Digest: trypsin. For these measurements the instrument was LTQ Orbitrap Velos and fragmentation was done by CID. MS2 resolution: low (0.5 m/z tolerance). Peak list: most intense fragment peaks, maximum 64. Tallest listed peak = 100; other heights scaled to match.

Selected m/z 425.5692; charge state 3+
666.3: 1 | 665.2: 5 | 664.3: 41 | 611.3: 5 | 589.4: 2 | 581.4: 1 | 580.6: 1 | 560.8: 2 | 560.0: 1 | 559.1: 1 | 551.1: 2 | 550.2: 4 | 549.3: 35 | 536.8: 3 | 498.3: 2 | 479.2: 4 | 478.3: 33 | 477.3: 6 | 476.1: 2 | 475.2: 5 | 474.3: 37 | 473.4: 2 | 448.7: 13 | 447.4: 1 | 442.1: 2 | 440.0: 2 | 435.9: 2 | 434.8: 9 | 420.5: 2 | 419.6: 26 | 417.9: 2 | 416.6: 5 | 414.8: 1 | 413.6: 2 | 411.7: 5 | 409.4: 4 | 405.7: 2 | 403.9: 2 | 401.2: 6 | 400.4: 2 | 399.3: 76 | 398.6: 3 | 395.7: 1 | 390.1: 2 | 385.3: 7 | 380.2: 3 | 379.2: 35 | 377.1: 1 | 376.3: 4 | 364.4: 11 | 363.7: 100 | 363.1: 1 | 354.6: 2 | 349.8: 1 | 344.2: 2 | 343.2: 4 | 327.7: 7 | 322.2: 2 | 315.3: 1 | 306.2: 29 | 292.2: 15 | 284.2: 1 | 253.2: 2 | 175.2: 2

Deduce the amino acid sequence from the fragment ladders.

A neutral mass of 1273.686 Da follows from the precursor at m/z 425.5692 with charge 3+.

We read the y series from the C-terminus, starting from water plus a proton (19.018):
y 379.2: +360.2 = a gap (residues unknown)
y 478.3: +99.1 = V
y 549.3: +71.0 = A
y 664.3: +115.0 = D
Going from the last y ion to the whole peptide (MH+): 610.4 = a gap (residues unknown)

Series: b; read from: N-terminus; start: a proton (1.007):
b1 343.2: +342.2 = L/I with the terminal +229.16
b2 474.3: +131.1 = M
b3 611.3: +137.0 = H

These singly charged ions give only part of the sequence: [+229.1629]-LMHDAV[gap 360.2]. Mass does not tell L from I, so L stands for either.

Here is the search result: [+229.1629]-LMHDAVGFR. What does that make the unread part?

The gap of 360.2 is GFR, calculated 360.191.
The peptide's calculated mass is 1273.680 Da.

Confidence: very strong
Peak annotations:
b3^2	306.2
b1	343.2
b4^2	363.7
y3	379.2
y3 iso1	380.2
b5^2	399.3
y7^2	401.2
precursor-H2O^3	419.6
b6^2	448.7
b2	474.3
b2 iso1	475.2
b7^2	477.3
y4	478.3
y4 iso1	479.2
y5	549.3
y5 iso1	550.2
b3	611.3
y6	664.3
y6 iso1	665.2